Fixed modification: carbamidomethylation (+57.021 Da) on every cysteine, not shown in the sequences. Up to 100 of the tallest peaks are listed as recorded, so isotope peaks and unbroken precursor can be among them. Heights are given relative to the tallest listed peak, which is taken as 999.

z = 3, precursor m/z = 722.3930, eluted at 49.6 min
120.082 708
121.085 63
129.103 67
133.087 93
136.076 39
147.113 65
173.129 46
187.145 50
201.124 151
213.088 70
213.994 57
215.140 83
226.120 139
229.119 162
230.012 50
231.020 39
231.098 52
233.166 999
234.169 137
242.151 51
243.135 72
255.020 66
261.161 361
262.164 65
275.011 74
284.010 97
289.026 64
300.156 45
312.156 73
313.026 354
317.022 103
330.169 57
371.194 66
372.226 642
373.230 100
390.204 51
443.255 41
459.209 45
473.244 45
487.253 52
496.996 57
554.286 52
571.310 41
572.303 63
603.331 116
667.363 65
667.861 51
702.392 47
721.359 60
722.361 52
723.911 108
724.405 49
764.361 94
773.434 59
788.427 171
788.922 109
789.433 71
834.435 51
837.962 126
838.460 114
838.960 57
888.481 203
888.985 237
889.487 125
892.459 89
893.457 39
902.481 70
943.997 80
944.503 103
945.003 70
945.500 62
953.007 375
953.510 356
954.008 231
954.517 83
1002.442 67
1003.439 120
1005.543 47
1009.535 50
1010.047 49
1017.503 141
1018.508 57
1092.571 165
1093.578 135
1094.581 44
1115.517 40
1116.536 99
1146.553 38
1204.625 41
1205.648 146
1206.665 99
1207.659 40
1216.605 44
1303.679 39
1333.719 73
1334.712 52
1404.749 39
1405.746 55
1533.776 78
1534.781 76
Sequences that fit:
1. FLETVELQISLKNYDPQK [0.99]
PTMs: none | Molecular formula: C99H157N23O31 | Calculated mass: 2164.1416 Da | Protein match: Large ribosomal subunit protein uL1 (RPL10A, P62906) | Protein positions: 28-45 | Organism: Homo sapiens | Measured neutral mass: 2164.157 Da | Residues the ladder does not order: F1-L2, E6-L7, N13-Y14, P16-Q17
Peaks accounted for:
| m/z | ion |
|---|---|
| 120.082 | immonium F |
| 121.085 | immonium F+i |
| 129.103 | y1-18 |
| 136.076 | immonium Y |
| 147.113 | y1 |
| 173.129 | int. TV-28 |
| 201.124 | int. TV |
| 213.088 | int. DP |
| 215.140 | int. LE-28 |
| 226.120 | int. PQ |
| 229.119 | int. VE |
| 231.098 | int. ET |
| 233.166 | a2 |
| 234.169 | a2+i |
| 242.151 | int. LQ |
| 243.135 | int. LE |
| 261.161 | b2 |
| 262.164 | b2+i |
| 312.156 | int. ETV-18 |
| 330.169 | int. ETV |
| 371.194 | int. ELQ |
| 372.226 | y3 |
| 373.230 | y3+i |
| 390.204 | b3 |
| 443.255 | int. LETV |
| 459.209 | int. ETVE |
| 473.244 | b4-18 |
| 487.253 | y4 |
| 603.331 | y10^2 |
| 667.363 | y11^2 |
| 667.861 | y11^2+i |
| 764.361 | y6 |
| 788.427 | y13^2 |
| 788.922 | y13^2+i |
| 837.962 | y14^2 |
| 838.460 | y14^2+i |
| 838.960 | y14^2+2i |
| 888.481 | y15^2 |
| 888.985 | y15^2+i |
| 889.487 | y15^2+2i |
| 892.459 | y7 |
| 893.457 | y7+i |
| 943.997 | y16-18^2 |
| 944.503 | y16-17^2 |
| 945.003 | y16-17^2+i |
| 945.500 | y16-17^2+2i |
| 953.007 | y16^2 |
| 953.510 | y16^2+i |
| 954.008 | y16^2+2i |
| 954.517 | y16^2+3i |
| 1005.543 | y8 |
| 1092.571 | y9 |
| 1093.578 | y9+i |
| 1094.581 | y9+2i |
| 1205.648 | y10 |
| 1333.719 | y11 |
| 1334.712 | y11+i |

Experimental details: The sample was obtained from Homo sapiens. The peptides result from digestion with trypsin. Fragmentation technique: HCD.